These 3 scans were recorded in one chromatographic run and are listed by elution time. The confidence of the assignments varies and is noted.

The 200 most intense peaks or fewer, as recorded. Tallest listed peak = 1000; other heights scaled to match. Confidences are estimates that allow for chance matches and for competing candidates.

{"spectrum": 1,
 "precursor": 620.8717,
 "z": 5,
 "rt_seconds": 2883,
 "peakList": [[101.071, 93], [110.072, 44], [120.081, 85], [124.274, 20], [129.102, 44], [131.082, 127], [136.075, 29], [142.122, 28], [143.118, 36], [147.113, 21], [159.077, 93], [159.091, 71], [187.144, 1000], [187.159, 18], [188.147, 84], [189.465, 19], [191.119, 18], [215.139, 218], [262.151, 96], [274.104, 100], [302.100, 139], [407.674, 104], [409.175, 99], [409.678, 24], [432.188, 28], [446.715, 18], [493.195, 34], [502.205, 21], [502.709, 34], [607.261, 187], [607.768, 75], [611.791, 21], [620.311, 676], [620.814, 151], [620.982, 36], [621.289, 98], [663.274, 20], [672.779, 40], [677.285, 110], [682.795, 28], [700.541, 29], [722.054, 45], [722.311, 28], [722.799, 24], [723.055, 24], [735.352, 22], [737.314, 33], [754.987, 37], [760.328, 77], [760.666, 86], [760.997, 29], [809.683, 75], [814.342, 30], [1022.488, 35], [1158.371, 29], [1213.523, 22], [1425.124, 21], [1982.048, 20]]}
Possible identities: {"TLSADWM[+15.9949]ANTRPEHEMPSSQHGNDESR as its M+1 isotope": "65%", "TLSADW[+15.9949]MANTRPEHEMPSSQHGNDESR as its M+1 isotope": "15%", "anything else": "20%"}
Same sequence; the site is what is uncertain.
Marked peaks under the best match:
Q immonium 101.071
H immonium 110.072
internal SA-CO 131.082
internal SA 159.077
W immonium 159.091
a2 187.144
a2+i 188.147
b2 215.139
y2 262.151
internal SAD 274.104
y7^2 407.674
y11^2 607.261
y12^2 672.779
y6 677.285
y13^2 737.314
y20^3 760.328
y20^3+i 760.666
y20^3+2i 760.997
y7 814.342
y11 1213.523

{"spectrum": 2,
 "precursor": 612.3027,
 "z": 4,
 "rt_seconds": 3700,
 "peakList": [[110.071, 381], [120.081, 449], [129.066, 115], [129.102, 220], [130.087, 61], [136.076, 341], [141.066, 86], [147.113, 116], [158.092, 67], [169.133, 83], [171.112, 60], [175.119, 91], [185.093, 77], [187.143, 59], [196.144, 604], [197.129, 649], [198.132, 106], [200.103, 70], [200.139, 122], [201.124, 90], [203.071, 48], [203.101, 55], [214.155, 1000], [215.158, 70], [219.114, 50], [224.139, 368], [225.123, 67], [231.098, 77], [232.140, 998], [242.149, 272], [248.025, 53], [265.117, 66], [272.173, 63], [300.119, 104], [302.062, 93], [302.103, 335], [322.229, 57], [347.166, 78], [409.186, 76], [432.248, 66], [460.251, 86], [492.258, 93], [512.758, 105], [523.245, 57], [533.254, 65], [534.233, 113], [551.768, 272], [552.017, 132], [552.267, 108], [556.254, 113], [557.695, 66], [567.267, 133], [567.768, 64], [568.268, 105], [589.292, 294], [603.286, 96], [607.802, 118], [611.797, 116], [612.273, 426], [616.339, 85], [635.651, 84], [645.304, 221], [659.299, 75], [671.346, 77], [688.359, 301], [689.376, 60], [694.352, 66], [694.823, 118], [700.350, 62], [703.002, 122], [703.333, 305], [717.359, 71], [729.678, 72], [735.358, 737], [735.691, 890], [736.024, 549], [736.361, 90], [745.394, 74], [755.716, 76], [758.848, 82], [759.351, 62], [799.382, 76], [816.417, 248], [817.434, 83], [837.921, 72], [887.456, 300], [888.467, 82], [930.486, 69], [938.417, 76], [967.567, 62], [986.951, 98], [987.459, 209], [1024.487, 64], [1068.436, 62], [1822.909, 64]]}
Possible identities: {"QLPSDMVHRDELHAQVEIDGR as its M+1 isotope": "99%"}
Marked peaks:
H immonium 110.071
y1-NH3 158.092
y1 175.119
internal PS 185.093
internal AQ 200.103
a2 214.155
a2+i 215.158
b2-H2O 224.139
b2-NH3 225.123
y2 232.140
b2 242.149
internal PSD 300.119
y3 347.166
y4 460.251
y9^2 512.758
b5-H2O 523.245
y19^4 551.768
y19^4+i 552.017
y19^4+2i 552.267
y5 589.292
p-NH3^4 607.802
y16^3 635.651
y6 688.359
b18^3 700.350
y18^3 703.002
y18^3+i 703.333
y19^3 735.358
y19^3+i 735.691
y19^3+2i 736.024
y19^3+3i 736.361
y7 816.417
y14^2 837.921
y8 887.456
y8+i 888.467

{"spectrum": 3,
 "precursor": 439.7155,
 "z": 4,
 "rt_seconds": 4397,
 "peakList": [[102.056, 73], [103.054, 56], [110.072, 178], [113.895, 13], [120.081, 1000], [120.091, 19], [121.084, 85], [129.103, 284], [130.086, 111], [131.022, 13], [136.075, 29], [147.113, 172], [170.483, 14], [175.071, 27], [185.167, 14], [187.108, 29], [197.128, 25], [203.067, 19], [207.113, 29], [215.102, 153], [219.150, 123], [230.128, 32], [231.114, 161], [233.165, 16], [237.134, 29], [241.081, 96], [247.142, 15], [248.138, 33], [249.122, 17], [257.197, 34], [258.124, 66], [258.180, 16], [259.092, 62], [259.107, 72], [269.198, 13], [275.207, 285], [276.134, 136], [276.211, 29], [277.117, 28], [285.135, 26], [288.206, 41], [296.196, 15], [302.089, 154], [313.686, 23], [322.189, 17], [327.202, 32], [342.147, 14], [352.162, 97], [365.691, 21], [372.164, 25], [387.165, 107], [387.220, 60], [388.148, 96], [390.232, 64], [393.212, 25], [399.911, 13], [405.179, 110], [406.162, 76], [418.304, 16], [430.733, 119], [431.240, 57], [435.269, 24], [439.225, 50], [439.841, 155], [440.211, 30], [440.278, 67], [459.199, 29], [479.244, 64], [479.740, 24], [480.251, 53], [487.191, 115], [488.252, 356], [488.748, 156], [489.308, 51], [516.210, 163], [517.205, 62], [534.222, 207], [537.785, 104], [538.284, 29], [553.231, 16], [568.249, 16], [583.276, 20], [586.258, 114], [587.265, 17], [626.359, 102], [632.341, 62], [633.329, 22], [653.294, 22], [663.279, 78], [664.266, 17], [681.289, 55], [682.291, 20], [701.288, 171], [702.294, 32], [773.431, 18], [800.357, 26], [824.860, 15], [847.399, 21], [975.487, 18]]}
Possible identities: {"QFEEFVDSFHVDKK as its M+1 isotope": "99%"}
Marked peaks:
E immonium 102.056
H immonium 110.072
F immonium 120.081
F immonium+i 121.084
y1-H2O 129.103
y1-NH3 130.086
y1 147.113
internal DS-CO 175.071
y3-NH3^2 187.108
internal DS 203.067
internal VD 215.102
internal FV-CO 219.150
internal HV 237.134
internal EE-H2O 241.081
internal FV 247.142
a2 248.138
internal FE-CO 249.122
y2-H2O 257.197
b2-H2O 258.124
y2-NH3 258.180
internal EE 259.092
b2-NH3 259.107
y2 275.207
b2 276.134
y2+i 276.211
internal FE 277.117
internal FH 285.135
y5^2 313.686
internal HVD 352.162
internal SFH 372.164
b3-H2O 387.165
y6^2 387.220
b3-NH3 388.148
y3 390.232
b3 405.179
internal FEE 406.162
y7^2 430.733
y8-H2O^2 479.244
internal DSFH 487.191
y8^2 488.252
y4 489.308
b4-H2O 516.210
b4 534.222
y9^2 537.785
y9^2+i 538.284
internal FEEF 553.231
y5 626.359
a5 653.294
b5-H2O 663.279
b5-NH3 664.266
b5 681.289
b5+i 682.291
y6 773.431
y8 975.487

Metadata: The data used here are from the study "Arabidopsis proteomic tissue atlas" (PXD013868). Origin (species): Arabidopsis thaliana. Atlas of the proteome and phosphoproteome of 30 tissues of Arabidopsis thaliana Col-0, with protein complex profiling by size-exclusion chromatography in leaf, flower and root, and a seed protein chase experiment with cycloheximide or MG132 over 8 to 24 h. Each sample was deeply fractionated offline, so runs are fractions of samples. Sample details: strain: Columbia-0; genotype: wild type. The protease used was trypsin. Recorded with HCD fragmentation (instrument: Q Exactive HF).